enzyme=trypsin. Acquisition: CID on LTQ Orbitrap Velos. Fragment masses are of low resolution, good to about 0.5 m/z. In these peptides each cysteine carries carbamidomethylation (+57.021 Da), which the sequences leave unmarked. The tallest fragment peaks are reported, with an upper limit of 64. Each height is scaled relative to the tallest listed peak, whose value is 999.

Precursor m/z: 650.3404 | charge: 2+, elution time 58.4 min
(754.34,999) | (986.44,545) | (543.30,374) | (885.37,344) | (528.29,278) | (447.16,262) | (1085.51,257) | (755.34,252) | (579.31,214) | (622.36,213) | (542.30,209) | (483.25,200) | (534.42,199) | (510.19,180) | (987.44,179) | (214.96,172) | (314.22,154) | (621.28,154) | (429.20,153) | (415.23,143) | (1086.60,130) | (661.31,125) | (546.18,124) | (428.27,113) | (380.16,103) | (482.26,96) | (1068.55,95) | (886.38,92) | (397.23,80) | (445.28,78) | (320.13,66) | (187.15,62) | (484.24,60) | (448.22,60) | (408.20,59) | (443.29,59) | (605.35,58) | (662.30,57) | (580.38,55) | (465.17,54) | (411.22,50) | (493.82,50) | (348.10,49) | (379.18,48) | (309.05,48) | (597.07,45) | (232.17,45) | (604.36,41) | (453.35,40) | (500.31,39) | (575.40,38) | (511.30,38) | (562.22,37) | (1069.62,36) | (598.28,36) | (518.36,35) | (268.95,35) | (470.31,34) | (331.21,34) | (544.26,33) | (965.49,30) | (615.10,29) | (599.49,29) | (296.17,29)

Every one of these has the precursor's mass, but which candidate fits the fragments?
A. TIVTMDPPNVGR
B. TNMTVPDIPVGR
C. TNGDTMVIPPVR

A

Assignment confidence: almost certain
Ion assignments: 232.17 y2, 331.21 y3, 445.28 y4, 542.30 y5, 320.13 y6 2+, 754.34 y7, 885.37 y8, 443.29 y8 2+, 986.44 y9, 493.82 y9 2+, 1085.51 y10, 543.30 y10 2+, 314.22 b3, 415.23 b4, 546.18 b5, 661.31 b6, 1068.55 b10, 428.27 y4-NH3, 621.28 y6-H2O, 622.36 y6-NH3, 534.42 y10-H2O 2+, 296.17 b3-H2O, 397.23 b4-H2O, 528.29 b5-H2O, 187.15 a2, 518.36 a5, 662.30 b6 iso1, 755.34 y7 iso1, 886.38 y8 iso1, 987.44 y9 iso1, 1069.62 b10 iso1, 1086.60 y10 iso1